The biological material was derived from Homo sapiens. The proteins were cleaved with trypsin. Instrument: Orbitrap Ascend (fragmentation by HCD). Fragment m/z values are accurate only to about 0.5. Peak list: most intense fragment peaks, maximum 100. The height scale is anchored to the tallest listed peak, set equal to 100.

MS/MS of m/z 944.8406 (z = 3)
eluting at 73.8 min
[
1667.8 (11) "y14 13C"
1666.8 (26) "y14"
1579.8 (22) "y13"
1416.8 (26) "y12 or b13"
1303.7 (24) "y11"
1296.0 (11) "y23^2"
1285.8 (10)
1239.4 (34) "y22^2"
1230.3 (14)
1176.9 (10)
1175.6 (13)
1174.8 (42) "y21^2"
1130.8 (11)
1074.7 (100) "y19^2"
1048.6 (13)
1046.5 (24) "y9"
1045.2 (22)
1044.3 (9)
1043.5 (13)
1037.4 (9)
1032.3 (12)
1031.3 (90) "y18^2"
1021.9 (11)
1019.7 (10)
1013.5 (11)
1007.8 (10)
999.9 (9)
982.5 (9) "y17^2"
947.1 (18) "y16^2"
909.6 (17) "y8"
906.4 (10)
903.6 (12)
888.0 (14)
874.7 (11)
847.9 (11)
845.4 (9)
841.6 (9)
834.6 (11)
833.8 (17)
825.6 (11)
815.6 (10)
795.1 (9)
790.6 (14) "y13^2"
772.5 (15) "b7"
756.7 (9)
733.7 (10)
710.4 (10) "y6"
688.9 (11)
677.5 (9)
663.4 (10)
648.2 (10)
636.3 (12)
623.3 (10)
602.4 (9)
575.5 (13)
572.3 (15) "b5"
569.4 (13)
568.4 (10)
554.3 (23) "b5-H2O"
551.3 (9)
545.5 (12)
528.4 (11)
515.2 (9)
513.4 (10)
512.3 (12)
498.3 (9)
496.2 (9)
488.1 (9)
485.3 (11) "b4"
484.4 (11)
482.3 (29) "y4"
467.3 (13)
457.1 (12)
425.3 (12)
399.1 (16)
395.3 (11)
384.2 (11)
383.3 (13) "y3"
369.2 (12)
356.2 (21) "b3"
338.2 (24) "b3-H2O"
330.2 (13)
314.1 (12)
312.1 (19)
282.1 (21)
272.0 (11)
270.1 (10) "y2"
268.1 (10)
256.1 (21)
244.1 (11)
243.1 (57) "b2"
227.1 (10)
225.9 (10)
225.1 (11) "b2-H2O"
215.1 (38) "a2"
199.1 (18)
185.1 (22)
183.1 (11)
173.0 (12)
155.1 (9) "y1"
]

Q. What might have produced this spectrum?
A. ELLESISPALLSYLQEHAQEVVLDK[Label:13C(6)15N(2)]
Probability: 99%